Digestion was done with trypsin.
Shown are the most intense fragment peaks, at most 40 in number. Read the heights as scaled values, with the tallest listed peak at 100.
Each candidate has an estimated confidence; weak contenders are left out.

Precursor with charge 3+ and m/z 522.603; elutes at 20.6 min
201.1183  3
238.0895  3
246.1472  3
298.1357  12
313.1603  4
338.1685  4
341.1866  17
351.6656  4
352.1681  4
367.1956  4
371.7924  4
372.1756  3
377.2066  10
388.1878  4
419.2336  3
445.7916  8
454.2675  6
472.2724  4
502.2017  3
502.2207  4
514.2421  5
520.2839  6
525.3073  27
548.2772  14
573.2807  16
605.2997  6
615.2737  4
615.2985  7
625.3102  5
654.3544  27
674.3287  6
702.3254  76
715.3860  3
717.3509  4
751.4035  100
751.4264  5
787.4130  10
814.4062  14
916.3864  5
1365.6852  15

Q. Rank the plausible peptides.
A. SLDKEEIPEALHGK - confident

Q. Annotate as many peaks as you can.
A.
b2+	201.1183
b3-H2O+	298.1357
y3+	341.1866
b6++	351.6656
y7-H2O++	367.1956
EEI internal	372.1756
y4+	454.2675
y5+	525.3073
PEALH internal	548.2772
b5+	573.2807
PEALHG internal	605.2997
y6+	654.3544
a6+	674.3287
b6+	702.3254
y7+	751.4035
y12+	1365.6852

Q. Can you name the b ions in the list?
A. b2, b5 and b6.

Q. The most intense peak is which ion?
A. The signal at m/z 751.4035 is annotated y7+: the last 7 residues (PEALHGK), charge 1+.